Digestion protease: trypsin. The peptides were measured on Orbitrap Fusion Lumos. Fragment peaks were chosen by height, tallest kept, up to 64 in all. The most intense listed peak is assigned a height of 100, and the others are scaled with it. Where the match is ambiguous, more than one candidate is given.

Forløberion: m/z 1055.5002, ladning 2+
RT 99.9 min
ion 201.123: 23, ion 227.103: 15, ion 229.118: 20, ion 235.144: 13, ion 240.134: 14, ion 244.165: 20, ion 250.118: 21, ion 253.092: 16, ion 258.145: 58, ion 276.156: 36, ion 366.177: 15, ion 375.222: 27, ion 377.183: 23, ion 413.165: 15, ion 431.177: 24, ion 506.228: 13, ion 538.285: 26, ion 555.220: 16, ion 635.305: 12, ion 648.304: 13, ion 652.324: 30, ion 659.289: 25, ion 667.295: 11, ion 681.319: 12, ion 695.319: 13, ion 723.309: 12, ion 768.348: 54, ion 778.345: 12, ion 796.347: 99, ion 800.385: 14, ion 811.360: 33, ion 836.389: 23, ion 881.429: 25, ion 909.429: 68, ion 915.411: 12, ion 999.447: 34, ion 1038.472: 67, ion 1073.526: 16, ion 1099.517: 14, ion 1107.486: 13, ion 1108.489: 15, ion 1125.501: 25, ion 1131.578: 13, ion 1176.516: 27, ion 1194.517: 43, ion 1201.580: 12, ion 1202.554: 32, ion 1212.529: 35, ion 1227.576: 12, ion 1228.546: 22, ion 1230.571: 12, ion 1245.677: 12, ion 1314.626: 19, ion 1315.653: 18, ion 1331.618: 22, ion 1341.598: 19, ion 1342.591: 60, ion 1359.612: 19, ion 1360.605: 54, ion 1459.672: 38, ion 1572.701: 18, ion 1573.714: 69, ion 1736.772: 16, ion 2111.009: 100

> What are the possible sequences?
LDDSLDHLESSFVNYVEK, probability 99%

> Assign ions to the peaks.
  201.123 a2
  229.118 b2
  253.092 internal DH
  258.145 y2-18
  276.156 y2
  366.177 internal LDH
  375.222 y3
  377.183 internal VNY
  413.165 b4-18
  431.177 b4
  538.285 y4
  635.305 y5-17
  652.324 y5
  659.289 b6
  768.348 a7
  778.345 b7-18
  796.347 b7
  881.429 y7-17
  909.429 b8
  1038.472 b9
  1107.486 b10-18
  1108.489 b10-18 13C
  1125.501 b10
  1194.517 b11-18
  1201.580 y10
  1212.529 b11
  1341.598 b12-18
  1359.612 b12
  1572.701 b14

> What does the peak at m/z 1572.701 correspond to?
The signal at m/z 1572.701 corresponds to b14, namely the first 14 residues (LDDSLDHLESSFVN), charge 1+.

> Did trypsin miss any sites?
Count: 0.

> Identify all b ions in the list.
b2, b4, b6, b7, b8, b9, b10, b11, b12 and b14.

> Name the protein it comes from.
Uncharacterized protein (g.29678, A0A1B6ENC0, Cuerna arida), residues 268 to 285.